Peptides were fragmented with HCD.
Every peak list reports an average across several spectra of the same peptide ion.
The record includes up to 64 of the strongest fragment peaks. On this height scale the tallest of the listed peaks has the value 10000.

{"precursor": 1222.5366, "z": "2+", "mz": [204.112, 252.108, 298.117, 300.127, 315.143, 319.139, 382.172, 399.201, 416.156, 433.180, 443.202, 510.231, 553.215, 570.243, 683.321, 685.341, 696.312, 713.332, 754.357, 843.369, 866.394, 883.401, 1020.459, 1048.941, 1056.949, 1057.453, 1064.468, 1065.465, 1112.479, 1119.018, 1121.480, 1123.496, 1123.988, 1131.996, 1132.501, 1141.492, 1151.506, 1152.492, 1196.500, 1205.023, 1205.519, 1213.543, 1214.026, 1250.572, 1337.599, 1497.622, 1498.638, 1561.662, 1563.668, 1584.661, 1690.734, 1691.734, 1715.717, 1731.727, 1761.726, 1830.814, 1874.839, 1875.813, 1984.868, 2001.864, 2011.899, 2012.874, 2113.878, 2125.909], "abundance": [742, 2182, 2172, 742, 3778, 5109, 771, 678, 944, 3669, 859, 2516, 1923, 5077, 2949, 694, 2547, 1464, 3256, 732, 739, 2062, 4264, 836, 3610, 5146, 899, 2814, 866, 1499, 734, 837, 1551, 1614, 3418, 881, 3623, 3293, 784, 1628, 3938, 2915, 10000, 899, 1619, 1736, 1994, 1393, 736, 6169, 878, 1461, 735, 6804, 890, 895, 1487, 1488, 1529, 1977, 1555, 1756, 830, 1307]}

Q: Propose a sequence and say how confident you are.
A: WQQGNVFSC[Carbamidomethyl]SVMHEALHNHY
Conf.: very strong, 99%
Lower-ranked matches: none

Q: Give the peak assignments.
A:
252.108	internal-HN
298.117	b2-17
300.127	internal-QGN
315.143	b2
319.139	y2
399.201	internal-QGNV
416.156	y3-17
433.180	y3
443.202	b3
553.215	y4-17
570.243	y4
683.321	y5
685.341	a6
696.312	b6-17
713.332	b6
754.357	y6
843.369	b7-17
883.401	y7
1020.459	y8
1056.949	y18-17^2+
1057.453	y18-17^2+ isotope
1065.465	y18^2+
1123.496	b19-17^2+
1123.988	b19-17^2+ isotope
1131.996	b19^2+
1132.501	b19^2+ isotope
1151.506	y9
1152.492	y9 isotope
1213.543	parent-18^2+
1214.026	parent-17^2+
1250.572	y10
1337.599	y11
1497.622	y12
1498.638	y12 isotope
1561.662	b13
1584.661	y13
1690.734	b14
1691.734	b14 isotope
1731.727	y14
1761.726	b15
1830.814	y15
1874.839	b16
1875.813	b16 isotope
1984.868	y17-17
2001.864	y17
2011.899	b17
2012.874	b17 isotope
2125.909	b18